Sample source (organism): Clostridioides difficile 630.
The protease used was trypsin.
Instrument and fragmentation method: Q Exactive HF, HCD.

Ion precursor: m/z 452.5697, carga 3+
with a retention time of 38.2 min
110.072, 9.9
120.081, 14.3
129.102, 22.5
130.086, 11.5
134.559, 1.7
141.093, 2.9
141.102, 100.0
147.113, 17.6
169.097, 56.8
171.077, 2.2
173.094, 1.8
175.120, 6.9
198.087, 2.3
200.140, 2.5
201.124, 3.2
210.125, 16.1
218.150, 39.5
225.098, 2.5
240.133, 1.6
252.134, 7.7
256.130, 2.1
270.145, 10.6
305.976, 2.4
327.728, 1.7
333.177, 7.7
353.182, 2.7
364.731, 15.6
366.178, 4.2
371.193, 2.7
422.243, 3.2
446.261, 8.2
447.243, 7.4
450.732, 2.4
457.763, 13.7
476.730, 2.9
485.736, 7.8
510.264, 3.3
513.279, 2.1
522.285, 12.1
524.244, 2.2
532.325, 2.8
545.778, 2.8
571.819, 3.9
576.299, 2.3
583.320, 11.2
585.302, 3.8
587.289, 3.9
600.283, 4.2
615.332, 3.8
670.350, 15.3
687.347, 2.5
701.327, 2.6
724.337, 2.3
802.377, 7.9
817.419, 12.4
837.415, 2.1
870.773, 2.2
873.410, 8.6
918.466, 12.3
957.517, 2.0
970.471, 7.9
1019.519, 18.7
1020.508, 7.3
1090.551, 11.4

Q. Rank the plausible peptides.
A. PAPATTFSHLDAK
Confidence: 0.99

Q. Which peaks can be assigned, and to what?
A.
- y(1), 147.113
- y(2), 218.150
- y(3), 333.177
- y(4), 446.261
- y(5), 583.320
- y(6), 670.350
- y(7), 817.419
- y(8), 918.466
- y(9), 1019.519
- y(9)++, 510.264
- y(10), 1090.551
- y(10)++, 545.778
- b(2), 169.097
- y(1)-H2O, 129.102
- y(1)-NH3, 130.086
- y(2)-H2O, 200.140
- y(2)-NH3, 201.124
- y(8)-H2O++, 450.732
- y(11)-H2O++, 585.302
- a(2), 141.102
- internal-AT, 173.094
- internal-SH, 225.098
- internal-APA, 240.133
- internal-PAT-H2O, 252.134
- internal-PAT, 270.145
- internal-HLD, 366.178
- internal-PATT, 371.193
- imm(H), 110.072
- imm(F), 120.081

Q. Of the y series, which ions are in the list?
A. y1, y2, y3, y4, y5, y6, y7, y8, y9 and y10.

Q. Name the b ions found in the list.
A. b2.